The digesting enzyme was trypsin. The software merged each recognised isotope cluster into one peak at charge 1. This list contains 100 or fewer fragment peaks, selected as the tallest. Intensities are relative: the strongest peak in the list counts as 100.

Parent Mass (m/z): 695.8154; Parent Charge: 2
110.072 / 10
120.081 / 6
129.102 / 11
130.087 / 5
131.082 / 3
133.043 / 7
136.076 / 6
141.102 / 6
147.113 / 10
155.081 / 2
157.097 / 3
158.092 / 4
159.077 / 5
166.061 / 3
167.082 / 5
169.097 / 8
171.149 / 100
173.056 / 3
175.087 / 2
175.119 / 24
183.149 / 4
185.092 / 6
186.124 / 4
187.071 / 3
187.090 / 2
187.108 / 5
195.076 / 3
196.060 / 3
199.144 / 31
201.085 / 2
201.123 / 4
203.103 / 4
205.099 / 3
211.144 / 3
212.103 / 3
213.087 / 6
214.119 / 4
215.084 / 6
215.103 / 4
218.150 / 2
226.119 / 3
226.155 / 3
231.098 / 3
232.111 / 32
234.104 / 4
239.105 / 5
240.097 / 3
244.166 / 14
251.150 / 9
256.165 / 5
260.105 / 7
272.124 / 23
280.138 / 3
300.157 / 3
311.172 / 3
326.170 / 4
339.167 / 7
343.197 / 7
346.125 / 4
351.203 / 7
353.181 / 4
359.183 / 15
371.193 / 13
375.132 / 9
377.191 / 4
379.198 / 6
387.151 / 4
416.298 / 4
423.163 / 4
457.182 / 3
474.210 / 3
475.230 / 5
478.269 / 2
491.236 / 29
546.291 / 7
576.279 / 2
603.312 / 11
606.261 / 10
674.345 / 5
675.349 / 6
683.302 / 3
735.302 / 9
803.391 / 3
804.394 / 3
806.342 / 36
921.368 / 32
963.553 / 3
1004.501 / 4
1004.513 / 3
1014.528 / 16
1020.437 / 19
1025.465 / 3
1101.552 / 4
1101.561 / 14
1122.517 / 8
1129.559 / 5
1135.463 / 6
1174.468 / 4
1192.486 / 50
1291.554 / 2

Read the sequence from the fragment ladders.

At charge 2+, a precursor m/z of 695.8154 gives a neutral mass of 1389.616 Da.

y ladder, read from the C-terminal end, beginning with water plus a proton (19.018):
y1 175.119: +156.101 = R
y 377.191: +202.072 = possibly A + M, or D + S
y 491.236: +114.045 = N
y 606.261: +115.025 = D
y 735.302: +129.041 = E
y 806.342: +71.040 = A
y 921.368: +115.026 = D
y 1020.437: +99.069 = V
y 1135.463: +115.026 = D
y 1192.486: +57.023 = G
y 1291.554: +99.068 = V
End of the y ladder to MH+: 99.07 = V

b ladder, starting at 1.007 for a proton, read from the N-terminus:
b2 199.144: +198.137 = maybe V + V
b3 256.165: +57.021 = G
b4 371.193: +115.028 = D

The steps fix VVGDVDAEDN[202.072 Da]R, where a mass stands for residues that they leave open.

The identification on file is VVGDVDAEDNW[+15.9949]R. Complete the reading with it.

W[+15.9949] accounts for the 202.072 gap (calc. 202.074).
Whole peptide: calculated 1389.616 Da, measured 1389.616.

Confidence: 90%
Peak labels: 175.119 (y1 +R), 377.191 (y2 +W[+15.9949]), 491.236 (y3 +N), 606.261 (y4 +D), 735.302 (y5 +E), 806.342 (y6 +A), 921.368 (y7 +D), 1020.437 (y8 +V), 1135.463 (y9 +D), 1192.486 (y10 +G), 1291.554 (y11 +V), 199.144 (b2 +VV), 256.165 (b3 +G), 371.193 (b4 +D), 158.092 (y1-NH3), 359.183 (y2-H2O), 474.210 (y3-NH3), 1174.468 (y10-H2O), 353.181 (b4-H2O), 171.149 (a2), 343.197 (a4), 129.102 (internal VG-CO), 157.097 (internal VG), 159.077 (internal DA-CO), 173.056 (internal GD), 187.071 (internal DA), 187.108 (internal DV-CO), 201.085 (internal AE), 215.103 (internal DV), 272.124 (internal VGD), 387.151 (internal GDVD)